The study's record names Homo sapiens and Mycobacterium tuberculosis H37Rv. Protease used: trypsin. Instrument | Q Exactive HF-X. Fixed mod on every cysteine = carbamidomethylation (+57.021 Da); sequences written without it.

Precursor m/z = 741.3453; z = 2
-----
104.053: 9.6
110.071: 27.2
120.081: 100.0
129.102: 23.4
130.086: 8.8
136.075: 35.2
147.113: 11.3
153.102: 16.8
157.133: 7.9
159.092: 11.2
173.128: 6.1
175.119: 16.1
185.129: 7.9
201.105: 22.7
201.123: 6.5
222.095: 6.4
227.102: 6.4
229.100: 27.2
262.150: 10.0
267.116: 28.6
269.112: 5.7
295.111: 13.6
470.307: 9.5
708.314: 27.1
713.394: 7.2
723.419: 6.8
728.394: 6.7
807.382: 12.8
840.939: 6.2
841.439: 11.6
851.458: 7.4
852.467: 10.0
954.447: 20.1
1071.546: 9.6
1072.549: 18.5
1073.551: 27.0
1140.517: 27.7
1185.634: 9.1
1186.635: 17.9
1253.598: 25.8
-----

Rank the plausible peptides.
PMLGEFVSETESR
P(correct): 99%
Lower-ranked matches: none found

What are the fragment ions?
y1 (175.119) | y2 (262.150) | y6 (708.314) | y7 (807.382) | y8 (954.447) | y10 (1140.517) | y11 (1253.598) | b2 (229.100) | a2 (201.105) | imm. M (104.053) | imm. F (120.081)

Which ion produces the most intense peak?
The ion observed at m/z 120.081 is imm. F. It represents the immonium ion of phenylalanine.